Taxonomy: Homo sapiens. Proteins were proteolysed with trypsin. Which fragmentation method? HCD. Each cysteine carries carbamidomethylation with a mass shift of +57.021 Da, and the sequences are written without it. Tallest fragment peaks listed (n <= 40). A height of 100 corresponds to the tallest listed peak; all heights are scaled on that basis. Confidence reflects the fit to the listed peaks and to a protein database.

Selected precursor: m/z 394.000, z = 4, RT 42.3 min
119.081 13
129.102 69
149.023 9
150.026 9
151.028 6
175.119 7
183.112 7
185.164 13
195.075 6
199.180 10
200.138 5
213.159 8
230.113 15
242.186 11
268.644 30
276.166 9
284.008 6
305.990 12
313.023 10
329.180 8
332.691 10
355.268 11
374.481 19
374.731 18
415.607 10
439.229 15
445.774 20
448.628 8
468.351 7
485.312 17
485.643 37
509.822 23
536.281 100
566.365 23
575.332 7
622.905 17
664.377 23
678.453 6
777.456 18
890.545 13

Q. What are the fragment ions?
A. 175.12 is y1 +R | 276.17 is y2 +T | 439.23 is y3 +Y | 536.28 is y4 +P | 268.64 is y4++ | 664.38 is y5 +K | 332.69 is y5++ | 777.46 is y6 +I | 890.55 is y7 +L | 445.77 is y7++ | 509.82 is y8++ +K | 566.37 is y9++ +I | 622.91 is y10++ +L | 415.61 is y10+++ | 448.63 is y11+++ +V | 230.11 is b2 +TQ | 329.18 is b3 +V | 185.16 is internal-VL-CO | 213.16 is internal-VL | 242.19 is internal-IK | 355.27 is internal-LIK | 468.35 is internal-LIKL

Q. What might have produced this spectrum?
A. TQVLIKLIKPYTR (confidence 99%)

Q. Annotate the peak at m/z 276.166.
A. The m/z 276.166 peak is y2, meaning the last 2 residues (TR), charge 1+.

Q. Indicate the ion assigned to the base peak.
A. Ion y4 is the peak at m/z 536.281: the last 4 residues (PYTR), charge 1+.

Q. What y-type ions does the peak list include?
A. y1, y2, y3, y4, y5, y6, y7, y8, y9, y10 and y11.